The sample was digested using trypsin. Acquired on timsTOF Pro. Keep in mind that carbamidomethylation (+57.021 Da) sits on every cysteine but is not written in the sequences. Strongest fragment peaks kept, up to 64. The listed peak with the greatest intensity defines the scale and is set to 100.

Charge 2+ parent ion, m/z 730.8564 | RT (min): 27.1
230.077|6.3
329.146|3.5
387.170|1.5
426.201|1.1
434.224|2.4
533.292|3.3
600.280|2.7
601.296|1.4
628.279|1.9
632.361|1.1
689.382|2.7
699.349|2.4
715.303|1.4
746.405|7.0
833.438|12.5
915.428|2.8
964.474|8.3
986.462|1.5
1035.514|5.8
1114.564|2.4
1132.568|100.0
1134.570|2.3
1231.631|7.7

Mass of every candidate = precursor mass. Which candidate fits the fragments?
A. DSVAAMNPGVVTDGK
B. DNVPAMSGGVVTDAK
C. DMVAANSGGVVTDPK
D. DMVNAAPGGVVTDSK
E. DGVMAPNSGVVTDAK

B

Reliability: 99%
Marked peaks: 230.077 -> b2, 329.146 -> b3, 387.170 -> int. PAMS, 426.201 -> b4, 434.224 -> y4, 533.292 -> y5, 600.280 -> a6, 628.279 -> b6, 632.361 -> y6, 689.382 -> y7, 715.303 -> b7, 746.405 -> y8, 833.438 -> y9, 964.474 -> y10, 1035.514 -> y11, 1114.564 -> y12-H2O, 1132.568 -> y12, 1231.631 -> y13